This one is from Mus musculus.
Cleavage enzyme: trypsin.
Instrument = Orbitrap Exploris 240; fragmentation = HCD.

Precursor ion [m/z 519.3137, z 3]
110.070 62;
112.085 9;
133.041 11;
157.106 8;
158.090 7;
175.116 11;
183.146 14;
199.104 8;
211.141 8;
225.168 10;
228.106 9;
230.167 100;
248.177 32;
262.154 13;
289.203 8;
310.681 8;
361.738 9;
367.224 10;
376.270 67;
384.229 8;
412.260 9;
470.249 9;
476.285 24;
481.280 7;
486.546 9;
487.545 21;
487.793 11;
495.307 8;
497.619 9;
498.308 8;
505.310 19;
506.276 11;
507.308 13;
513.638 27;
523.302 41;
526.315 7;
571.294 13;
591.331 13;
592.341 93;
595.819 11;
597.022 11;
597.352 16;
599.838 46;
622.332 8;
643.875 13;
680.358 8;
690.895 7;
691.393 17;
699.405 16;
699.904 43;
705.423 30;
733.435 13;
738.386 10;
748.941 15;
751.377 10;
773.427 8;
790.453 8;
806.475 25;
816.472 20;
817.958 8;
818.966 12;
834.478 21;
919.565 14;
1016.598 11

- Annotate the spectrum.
  376.27 = y_1 +K(+229.16), 505.31 = y_2 +E, 592.34 = y_3 +S, 705.42 = y_4 +L, 806.48 = y_5 +T, 1016.60 = y_7 +PL, 643.88 = y_9++ +NR, 384.23 = b_3 +RLN, 526.32 = b_9++, 523.30 = b_4-NH3, 262.15 = b_4-NH3++, 310.68 = b_5-NH3++, 733.44 = b_6-NH3, 367.22 = b_6-NH3++, 834.48 = b_7-NH3, 513.64 = parent-NH3+++, 481.28 = int. LNRP, 112.09 = R-NH3 immonium, 230.17 = tag ion

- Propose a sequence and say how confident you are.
  RLNRPLTLSEK(+229.16)
Match probability: 0.99